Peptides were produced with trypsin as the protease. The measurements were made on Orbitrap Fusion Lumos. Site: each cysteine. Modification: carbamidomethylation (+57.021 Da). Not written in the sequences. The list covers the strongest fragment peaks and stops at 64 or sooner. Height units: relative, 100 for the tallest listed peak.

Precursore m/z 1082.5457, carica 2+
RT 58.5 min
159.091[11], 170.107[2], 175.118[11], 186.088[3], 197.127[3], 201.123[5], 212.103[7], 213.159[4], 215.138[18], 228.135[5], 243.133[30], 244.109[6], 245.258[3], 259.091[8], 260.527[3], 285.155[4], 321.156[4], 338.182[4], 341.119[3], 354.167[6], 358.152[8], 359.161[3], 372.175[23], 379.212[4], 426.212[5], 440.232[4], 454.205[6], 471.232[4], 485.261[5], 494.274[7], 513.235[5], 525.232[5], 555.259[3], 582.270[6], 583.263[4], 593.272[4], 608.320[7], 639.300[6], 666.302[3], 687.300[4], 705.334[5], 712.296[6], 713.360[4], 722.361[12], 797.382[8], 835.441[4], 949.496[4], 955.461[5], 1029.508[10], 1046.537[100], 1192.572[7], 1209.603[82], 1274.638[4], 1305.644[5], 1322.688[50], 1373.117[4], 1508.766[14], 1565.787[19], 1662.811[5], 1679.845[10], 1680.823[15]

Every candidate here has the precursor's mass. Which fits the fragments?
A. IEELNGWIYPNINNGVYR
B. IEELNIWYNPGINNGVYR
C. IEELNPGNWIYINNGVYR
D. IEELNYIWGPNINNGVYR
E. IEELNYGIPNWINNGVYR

The answer is A, IEELNGWIYPNINNGVYR. Matched ions (b and y): 16 for A, 11 for B, 11 for C, 13 for D and 12 for E.

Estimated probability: 0.99
Peak annotations: 159.09: immonium W | 175.12: y1 | 212.10: PN internal | 215.14: a2 | 228.14: LN internal | 243.13: b2 | 244.11: GW internal | 259.09: EE internal | 285.16: LNG internal | 321.16: y2-NH3 | 338.18: y2 | 354.17: b3-H2O | 358.15: NGW internal | 372.18: b3 | 471.23: LNGW internal | 485.26: b4 | 494.27: y4 | 582.27: b5-NH3 | 608.32: y5 | 639.30: b6-NH3 | 705.33: y6-NH3 | 722.36: y6 | 835.44: y7 | 949.50: y8 | 1029.51: y9-NH3 | 1046.54: y9 | 1192.57: y10-NH3 | 1209.60: y10 | 1305.64: y11-NH3 | 1322.69: y11 | 1508.77: y12 | 1565.79: y13 | 1662.81: y14-NH3 | 1679.85: y14